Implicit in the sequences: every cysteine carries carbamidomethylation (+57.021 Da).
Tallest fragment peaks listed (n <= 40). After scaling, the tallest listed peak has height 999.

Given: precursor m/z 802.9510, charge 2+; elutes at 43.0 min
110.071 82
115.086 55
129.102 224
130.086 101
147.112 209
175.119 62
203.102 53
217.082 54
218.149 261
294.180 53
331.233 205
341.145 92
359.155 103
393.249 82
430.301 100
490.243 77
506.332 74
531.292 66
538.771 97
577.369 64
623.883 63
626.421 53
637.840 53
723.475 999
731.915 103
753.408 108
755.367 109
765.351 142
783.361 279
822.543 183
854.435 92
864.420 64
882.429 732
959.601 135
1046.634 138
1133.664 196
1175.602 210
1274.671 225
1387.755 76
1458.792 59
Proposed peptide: AASELSSHVPPVVLAK
Conf.: confident
Calculated monoisotopic mass: 1603.8934 Da
Backbone bonds with an ion: 13 of 15
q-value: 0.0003
Precursor neutral mass: 1603.887 Da
Fragment annotation:
Imm-H 110.071
a(2) 115.086
y(1)-H2O 129.102
y(1)-NH3 130.086
y(1) 147.112
internal SE 217.082
y(2) 218.149
internal VPP 294.180
y(3) 331.233
b(4)-H2O 341.145
b(4) 359.155
internal VPPV 393.249
y(4) 430.301
b(10)++ 490.243
internal PPVVL 506.332
b(11)++ 538.771
internal PPVVLA 577.369
y(12)++ 623.883
y(6) 626.421
b(13)++ 637.840
y(7) 723.475
y(14)++ 731.915
a(8) 755.367
b(8)-H2O 765.351
b(8) 783.361
y(8) 822.543
a(9) 854.435
b(9)-H2O 864.420
b(9) 882.429
y(9) 959.601
y(10) 1046.634
y(11) 1133.664
b(12) 1175.602
b(13) 1274.671
b(14) 1387.755
b(15) 1458.792

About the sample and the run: Recorded for this sample: organism: Brassica napus; material: rapeseed protein isolate; extract: alkaline extraction, acid precipitation, soluble at pH 7.2, ultrafiltration 3 kDa. Proteins were proteolysed with trypsin. MS/MS on Orbitrap Exploris 480, fragmentation by HCD.